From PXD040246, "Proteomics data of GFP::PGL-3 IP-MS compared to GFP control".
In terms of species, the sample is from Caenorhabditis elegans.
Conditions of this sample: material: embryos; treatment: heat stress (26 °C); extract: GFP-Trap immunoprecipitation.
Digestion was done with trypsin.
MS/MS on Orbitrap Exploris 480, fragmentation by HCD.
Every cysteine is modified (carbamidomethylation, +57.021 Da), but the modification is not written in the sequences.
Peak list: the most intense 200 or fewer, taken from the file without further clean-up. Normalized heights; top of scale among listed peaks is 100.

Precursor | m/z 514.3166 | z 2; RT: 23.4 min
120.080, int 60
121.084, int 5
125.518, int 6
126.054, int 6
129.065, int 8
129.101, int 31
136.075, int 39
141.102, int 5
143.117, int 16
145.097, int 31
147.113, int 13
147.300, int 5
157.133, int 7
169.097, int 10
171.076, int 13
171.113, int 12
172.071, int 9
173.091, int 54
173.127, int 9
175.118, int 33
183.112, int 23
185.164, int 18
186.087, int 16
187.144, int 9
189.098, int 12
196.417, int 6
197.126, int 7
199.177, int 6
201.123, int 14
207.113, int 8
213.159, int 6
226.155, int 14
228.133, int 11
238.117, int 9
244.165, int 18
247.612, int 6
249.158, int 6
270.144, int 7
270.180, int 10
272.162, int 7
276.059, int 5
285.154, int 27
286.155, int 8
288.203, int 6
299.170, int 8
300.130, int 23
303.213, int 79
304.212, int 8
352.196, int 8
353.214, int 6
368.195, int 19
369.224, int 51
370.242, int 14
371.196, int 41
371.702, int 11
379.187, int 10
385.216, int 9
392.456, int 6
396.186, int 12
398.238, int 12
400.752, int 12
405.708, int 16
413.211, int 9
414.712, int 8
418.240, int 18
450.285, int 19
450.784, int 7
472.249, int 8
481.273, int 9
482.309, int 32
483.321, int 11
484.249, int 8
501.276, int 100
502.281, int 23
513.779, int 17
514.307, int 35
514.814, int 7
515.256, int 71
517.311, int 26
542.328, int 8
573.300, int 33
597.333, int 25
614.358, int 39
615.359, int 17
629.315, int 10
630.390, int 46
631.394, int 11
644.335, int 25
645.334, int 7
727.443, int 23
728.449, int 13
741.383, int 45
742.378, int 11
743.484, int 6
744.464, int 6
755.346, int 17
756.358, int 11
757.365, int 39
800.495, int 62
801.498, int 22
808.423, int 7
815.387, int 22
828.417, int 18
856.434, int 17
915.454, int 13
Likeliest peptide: GAVGIIVN(deam)KR
Confidence: 0.99
Modified residues: deamidation on N8; Molecular formula: C45H82N14O13; Intensity explained: 22%; Bond coverage: 8 of 9; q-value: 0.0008; Source protein: Large ribosomal subunit protein eL21 (rpl-21, P34334); Protein positions: 70-79; Species: Caenorhabditis elegans; Neutral mass: 1026.619 Da
Interpreted peaks: b2 at 129.065, y1 at 175.118, b3 at 228.133, internal VGI at 270.180, b4 at 285.154, b4 M+1 at 286.155, y2 at 303.213, a5 at 370.242, b5 at 398.238, y7++ at 400.752, y3 at 418.240, y8++ at 450.285, y8++ M+1 at 450.784, y4 at 517.311, y5 at 630.390, y5 M+1 at 631.394, y7 at 800.495, y7 M+1 at 801.498